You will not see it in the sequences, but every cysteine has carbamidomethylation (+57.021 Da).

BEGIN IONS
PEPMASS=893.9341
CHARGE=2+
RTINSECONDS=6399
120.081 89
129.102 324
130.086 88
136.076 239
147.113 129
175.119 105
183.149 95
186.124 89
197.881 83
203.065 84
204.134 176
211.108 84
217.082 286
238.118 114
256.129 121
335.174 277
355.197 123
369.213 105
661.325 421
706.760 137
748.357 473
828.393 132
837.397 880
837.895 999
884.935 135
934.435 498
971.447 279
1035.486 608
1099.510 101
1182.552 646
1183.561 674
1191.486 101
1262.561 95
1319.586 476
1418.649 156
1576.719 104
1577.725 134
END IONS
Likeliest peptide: IPSAVGYQP(+15.99)TLASEMGK with a sodium ion in place of a proton (+21.982 Da) (unlocalised) (prob. 0.80); or IPSAVGYQPTLASEM(+15.99)GK, carrying a sodium ion in place of a proton (+21.982 Da) at an undetermined site (prob. 0.10)
The site of the modification is ambiguous.
Interpreted peaks for the first candidate: 837.90 is y16^2 iso1; 837.40 is y16^2; 1319.59 is y12; 129.10 is y1-H2O; 971.45 is y9; 335.17 is y3; 136.08 is imm Y; 204.13 is y2; 1418.65 is y13; 884.94 is parent-H2O^2; 1577.73 is y15 iso1; 828.39 is y16-H2O^2; 147.11 is y1; 355.20 is int. PSAV; 256.13 is int. PSA; 238.12 is int. PSA-H2O; 369.21 is b4; 1576.72 is y15; 1099.51 is y10; 1262.56 is y11; 183.15 is a2; 186.12 is y2-H2O; 130.09 is y1-NH3

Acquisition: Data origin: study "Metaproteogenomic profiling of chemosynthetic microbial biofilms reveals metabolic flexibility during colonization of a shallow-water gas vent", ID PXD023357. Proteins extracted in Laemmli buffer with DTT, sonication, 95 °C, then urea; SDS-PAGE in-gel tryptic digest; label-free nanoLC-MS/MS on C18 with Q Exactive HF, data-dependent top-20 HCD; X!Tandem search against metagenomes. Recorded for this sample: organism: microbial mat metagenome (Epsilon- and Gammaproteobacteria); material: filamentous microbial biofilm; setting: shallow-water marine gas vent, about 3 m depth; extract: total protein, Laemmli buffer and urea, in-gel trypsin digest; method: label-free nanoLC-MS/MS, C18, Q Exactive HF, data-dependent acquisition. The protein sample was treated with trypsin for digestion.